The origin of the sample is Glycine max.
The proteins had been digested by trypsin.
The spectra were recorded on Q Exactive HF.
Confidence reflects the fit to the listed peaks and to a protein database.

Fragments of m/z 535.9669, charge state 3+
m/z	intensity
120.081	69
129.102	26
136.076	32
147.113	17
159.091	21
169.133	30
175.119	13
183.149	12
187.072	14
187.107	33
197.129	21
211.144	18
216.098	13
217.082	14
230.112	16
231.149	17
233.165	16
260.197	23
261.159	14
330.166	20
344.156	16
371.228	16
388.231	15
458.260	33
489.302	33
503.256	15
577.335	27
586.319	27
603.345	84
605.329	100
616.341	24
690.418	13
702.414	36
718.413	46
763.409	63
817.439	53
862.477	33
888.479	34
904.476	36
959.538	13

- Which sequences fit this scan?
  KSELFLADVNTQLK
Conf.: 99%
Other candidates: n/a

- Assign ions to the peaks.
  y_1 +K = 147.113 | y_2 +L = 260.197 | y_4 +TQ = 489.302 | y_5 +N = 603.345 | y_6 +V = 702.414 | y_7 +D = 817.439 | y_8 +A = 888.479 | b_4 = 458.260 | b_5 +F = 605.329 | b_6 +L = 718.413 | b_8 +AD = 904.476 | y_1-H2O = 129.102 | y_3-NH3 = 371.228 | y_5-NH3 = 586.319 | a_5 = 577.335 | a_6 = 690.418 | int AD = 187.072 | int NT = 216.098 | int SE = 217.082 | int TQ = 230.112 | int LF-CO = 233.165 | int LF = 261.159 | int SEL = 330.166 | int NTQ = 344.156 | immonium F = 120.081
Looks chimeric with: LPVFLDGGVR/2 at m/z 536.81, with y_1 = 175.119 | b_2 = 211.144 | y_4 = 388.231 | y_5 = 503.256 | y_6 = 616.341 | y_7 = 763.409 | y_8 = 862.477